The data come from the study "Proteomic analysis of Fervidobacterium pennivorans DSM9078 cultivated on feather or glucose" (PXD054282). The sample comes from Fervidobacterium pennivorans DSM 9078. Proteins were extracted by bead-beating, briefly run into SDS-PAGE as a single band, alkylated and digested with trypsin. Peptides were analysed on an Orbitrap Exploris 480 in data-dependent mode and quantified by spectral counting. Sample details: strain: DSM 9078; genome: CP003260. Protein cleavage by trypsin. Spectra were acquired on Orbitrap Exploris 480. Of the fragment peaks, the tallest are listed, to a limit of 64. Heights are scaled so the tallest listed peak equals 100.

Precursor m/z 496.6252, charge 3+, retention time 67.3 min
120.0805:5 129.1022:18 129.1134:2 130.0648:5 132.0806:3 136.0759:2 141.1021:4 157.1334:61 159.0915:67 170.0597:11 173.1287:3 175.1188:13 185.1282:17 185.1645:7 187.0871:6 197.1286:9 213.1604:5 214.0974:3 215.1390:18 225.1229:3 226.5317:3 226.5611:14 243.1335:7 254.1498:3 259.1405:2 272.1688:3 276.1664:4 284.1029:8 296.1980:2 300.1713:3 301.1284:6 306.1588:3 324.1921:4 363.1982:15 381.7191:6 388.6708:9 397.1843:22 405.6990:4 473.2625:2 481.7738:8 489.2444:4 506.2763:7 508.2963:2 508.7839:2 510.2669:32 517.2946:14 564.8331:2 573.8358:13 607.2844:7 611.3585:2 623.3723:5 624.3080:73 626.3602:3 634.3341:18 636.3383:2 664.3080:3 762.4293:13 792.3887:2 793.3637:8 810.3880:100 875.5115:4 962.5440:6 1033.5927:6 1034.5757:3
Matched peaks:
215.1390,a2
634.3341,y5
517.2946,y9²⁺
573.8358,y10²⁺
175.1188,y1
762.4293,y6
481.7738,y8²⁺
506.2763,y4
243.1335,b2
381.7191,y6²⁺
962.5440,y8
623.3723,y11²⁺
324.1921,b3-H2O
875.5115,y7
489.2444,y4-NH3
306.1588,y2
225.1229,b2-H2O
508.7839,y9-NH3²⁺
564.8331,y10-H2O²⁺
129.1134,Imm-R
473.2625,y8-NH3²⁺
ID: ELVLASLKQTVMR
ID confidence: 99%
Mods: none; Formula: C65H118N18O19S; Theoretical neutral mass: 1486.8541 Da; Share of listed intensity explained: 21%; Bond coverage: 10 of 12; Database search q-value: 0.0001; Taxon: Fervidobacterium pennivorans; Order not shown by the fragments: E1-L2, T10-V11